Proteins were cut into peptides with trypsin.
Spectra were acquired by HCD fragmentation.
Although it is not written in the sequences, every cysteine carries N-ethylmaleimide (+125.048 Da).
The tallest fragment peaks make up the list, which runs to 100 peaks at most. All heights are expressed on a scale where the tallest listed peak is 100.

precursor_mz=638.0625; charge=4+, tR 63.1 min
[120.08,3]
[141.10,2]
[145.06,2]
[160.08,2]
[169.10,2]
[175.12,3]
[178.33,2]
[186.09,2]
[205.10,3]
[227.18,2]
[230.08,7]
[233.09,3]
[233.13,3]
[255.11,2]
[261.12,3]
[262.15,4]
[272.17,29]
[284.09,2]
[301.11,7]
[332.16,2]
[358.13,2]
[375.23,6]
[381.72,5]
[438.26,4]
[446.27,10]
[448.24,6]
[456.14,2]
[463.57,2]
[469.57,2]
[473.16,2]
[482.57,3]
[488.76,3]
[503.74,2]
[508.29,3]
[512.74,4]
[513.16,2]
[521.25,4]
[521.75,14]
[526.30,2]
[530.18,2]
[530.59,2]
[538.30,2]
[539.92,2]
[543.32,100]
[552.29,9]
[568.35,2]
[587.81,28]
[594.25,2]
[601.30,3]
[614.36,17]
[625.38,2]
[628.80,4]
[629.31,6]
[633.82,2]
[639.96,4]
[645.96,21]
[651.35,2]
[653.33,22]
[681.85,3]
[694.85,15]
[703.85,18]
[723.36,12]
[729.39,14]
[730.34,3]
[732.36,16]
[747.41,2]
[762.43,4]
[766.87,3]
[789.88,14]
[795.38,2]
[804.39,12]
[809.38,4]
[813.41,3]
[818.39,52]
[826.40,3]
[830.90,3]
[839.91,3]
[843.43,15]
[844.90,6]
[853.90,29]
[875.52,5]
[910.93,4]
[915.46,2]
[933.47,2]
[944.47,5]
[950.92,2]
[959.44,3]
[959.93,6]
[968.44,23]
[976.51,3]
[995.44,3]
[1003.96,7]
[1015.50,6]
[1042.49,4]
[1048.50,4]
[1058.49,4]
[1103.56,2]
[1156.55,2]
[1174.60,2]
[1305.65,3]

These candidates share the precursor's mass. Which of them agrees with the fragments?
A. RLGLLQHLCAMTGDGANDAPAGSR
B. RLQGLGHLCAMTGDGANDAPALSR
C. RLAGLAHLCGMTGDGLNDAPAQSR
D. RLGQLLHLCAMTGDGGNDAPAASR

Select B (RLQGLGHLCAMTGDGANDAPALSR). The matched b and y ions number 2 for A, 30 for B, 5 for C and 3 for D.

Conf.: firm, 99%
Ions assigned:
ion	m/z
y1 +R	175.12
y2 +S	262.15
y3 +L	375.23
y4 +A	446.27
y5 +P	543.32
y5²⁺	272.17
y6 +A	614.36
y7 +D	729.39
y8 +N	843.43
b5	568.35
b6 +G	625.38
b7 +H	762.43
b7²⁺	381.72
b8 +L	875.52
b8²⁺	438.26
b9²⁺ +C	552.29
b10 +A	1174.60
b10²⁺	587.81
b11 +M	1305.65
b11²⁺	653.33
b12²⁺ +T	703.85
b12³⁺	469.57
b13²⁺ +G	732.36
b14²⁺ +D	789.88
b15²⁺ +G	818.39
b16²⁺ +A	853.90
b17²⁺ +N	910.93
b18²⁺ +D	968.44
b18³⁺	645.96
b19²⁺ +A	1003.96
y5-NH3	526.30
y8-NH3	826.40
b12-H2O²⁺	694.85
b13-H2O²⁺	723.36
b15-H2O²⁺	809.38
b16-H2O²⁺	844.90
b18-H2O²⁺	959.44
b18-NH3²⁺	959.93
b19-NH3²⁺	995.44
internal AP-CO	141.10
internal AP	169.10
internal QG	186.09
internal MT-CO	205.10
internal ND	230.08
internal MT	233.09
internal AND	301.11
internal DGAN	358.13